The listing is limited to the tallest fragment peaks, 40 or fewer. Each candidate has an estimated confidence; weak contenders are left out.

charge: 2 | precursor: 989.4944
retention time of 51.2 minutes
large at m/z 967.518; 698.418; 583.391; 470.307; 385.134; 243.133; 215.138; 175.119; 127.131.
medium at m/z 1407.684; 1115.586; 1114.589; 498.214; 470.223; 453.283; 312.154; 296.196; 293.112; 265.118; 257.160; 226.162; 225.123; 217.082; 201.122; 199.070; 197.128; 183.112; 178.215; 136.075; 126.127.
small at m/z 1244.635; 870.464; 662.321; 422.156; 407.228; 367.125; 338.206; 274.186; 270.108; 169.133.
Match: ELLSEYEFPGDDLPVVR - firm
Elemental formula: C90H136N20O30
Calculated monoisotopic mass: 1976.9731 Da
Precursor error: +0.6 ppm
Bond coverage: 9 of 16
Neutral mass: 1976.974 Da
Order taken from the database: E1-L2, L3-E7, G10-D11, P14-V15
Peaks accounted for: imm Y at 136.08; internal PV-CO at 169.13; y1 at 175.12; internal LS-H2O at 183.11; internal PV at 197.13; internal SE-H2O at 199.07; internal LS at 201.12; a2 at 215.14; internal SE at 217.08; b2-H2O at 225.12; b2 at 243.13; y2-NH3 at 257.16; internal EY-CO at 265.12; internal PGD at 270.11; y2 at 274.19; internal EY at 293.11; internal PVV at 296.20; b3-H2O at 338.21; internal PGDD at 385.13; internal EYE at 422.16; y4-NH3 at 453.28; y4 at 470.31; y5 at 583.39; y6 at 698.42; y8 at 870.46; y9 at 967.52; y10 at 1114.59; y10 iso1 at 1115.59

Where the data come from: Origin (species): Actinosynnema pretiosum. Conditions of this sample: strain: ATCC 31280; material: mycelium cell lysate; genotype: wild type; extract: photoaffinity probe pull-down, streptavidin enrichment; tmt mix: dead-YNE control probe (126) and QG-YNE AP-3 probe (127). Proteolysis: trypsin. Spectra from Orbitrap Fusion Lumos, fragmentation method HCD.